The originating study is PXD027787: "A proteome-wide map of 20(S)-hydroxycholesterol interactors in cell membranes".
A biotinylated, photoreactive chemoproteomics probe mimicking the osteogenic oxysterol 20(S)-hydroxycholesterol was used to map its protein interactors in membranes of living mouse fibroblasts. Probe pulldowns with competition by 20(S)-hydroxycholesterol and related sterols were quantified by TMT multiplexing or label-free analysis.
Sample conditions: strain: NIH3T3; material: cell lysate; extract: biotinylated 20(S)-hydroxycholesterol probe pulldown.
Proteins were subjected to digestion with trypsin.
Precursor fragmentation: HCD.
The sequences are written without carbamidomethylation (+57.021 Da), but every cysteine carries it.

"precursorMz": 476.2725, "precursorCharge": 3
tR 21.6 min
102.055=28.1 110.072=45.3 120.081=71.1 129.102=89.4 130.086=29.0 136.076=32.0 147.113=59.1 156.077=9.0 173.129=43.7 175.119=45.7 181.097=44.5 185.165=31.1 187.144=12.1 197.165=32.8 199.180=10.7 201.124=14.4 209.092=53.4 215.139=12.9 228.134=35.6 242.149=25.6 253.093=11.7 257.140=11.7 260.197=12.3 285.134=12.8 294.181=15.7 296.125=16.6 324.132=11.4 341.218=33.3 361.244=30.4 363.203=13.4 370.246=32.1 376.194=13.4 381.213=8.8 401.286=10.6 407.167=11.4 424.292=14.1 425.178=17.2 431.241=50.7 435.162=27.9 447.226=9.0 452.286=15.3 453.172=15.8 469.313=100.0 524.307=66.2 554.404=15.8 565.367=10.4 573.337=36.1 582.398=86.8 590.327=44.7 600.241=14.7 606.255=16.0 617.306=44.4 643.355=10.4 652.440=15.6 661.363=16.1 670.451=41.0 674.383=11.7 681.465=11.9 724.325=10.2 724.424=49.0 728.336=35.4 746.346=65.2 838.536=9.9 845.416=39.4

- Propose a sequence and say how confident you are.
  KIQVLVEADHFK (confidence 0.99)

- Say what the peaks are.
  Imm-E = 102.055, Imm-H = 110.072, Imm-F = 120.081, y1-18 = 129.102, y1-17 = 130.086, y1 = 147.113, y2 = 294.181, ADH internal = 324.132, IQV internal = 341.218, b3 = 370.246, y3 = 431.241, b4-17 = 452.286, EADH internal = 453.172, b4 = 469.313, a5 = 554.404, b5-17 = 565.367, b5 = 582.398, y5 = 617.306, b6 = 681.465, y6-18 = 728.336, y6 = 746.346, y7 = 845.416

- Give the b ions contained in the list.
  b3, b4, b5 and b6.